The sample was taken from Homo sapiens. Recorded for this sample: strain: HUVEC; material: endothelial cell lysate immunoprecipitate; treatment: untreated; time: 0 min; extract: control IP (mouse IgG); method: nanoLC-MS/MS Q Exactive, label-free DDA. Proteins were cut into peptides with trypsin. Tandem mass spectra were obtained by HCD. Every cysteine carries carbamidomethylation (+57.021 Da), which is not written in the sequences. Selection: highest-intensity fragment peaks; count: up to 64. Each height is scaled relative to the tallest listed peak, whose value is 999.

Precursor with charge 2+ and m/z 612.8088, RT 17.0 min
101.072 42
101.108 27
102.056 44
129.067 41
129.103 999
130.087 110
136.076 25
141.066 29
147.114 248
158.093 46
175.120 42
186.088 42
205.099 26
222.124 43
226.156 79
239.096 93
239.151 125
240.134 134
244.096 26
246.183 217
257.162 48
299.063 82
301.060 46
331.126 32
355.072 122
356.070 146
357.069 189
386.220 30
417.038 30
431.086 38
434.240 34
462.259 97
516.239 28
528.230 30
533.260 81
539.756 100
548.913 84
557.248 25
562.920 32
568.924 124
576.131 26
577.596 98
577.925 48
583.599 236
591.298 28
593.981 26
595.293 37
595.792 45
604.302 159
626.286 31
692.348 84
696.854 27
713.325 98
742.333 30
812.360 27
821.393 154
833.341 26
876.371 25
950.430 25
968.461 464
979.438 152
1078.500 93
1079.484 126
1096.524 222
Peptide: KQFETESEVK
P(correct): 0.90
PTMs: none; Chemical formula: C53H85N13O20; Calculated mass: 1223.6034 Da; Precursor error: -0.3 ppm; Explained intensity: 61%; Source protein: Unconventional myosin-Vc (MYO5C, Q9NQX4); Precursor neutral mass: 1223.603 Da; Order not fixed by the main ion series: S7-E8
Assigned peaks:
- y1, 147.11
- y2, 246.18
- y4, 462.26
- y5, 591.30
- y6, 692.35
- y7, 821.39
- y8, 968.46
- y9, 1096.52
- b2, 257.16
- b8, 979.44
- b9, 1078.50
- b9^2, 539.76
- y1-H2O, 129.10
- y1-NH3, 130.09
- y9-NH3, 1079.48
- b2-H2O, 239.15
- b2-NH3, 240.13
- b3-H2O, 386.22
- b4-NH3, 516.24
- a1, 101.11
- precursor-NH3^2, 604.30
- imm(Q), 101.07
- imm(E), 102.06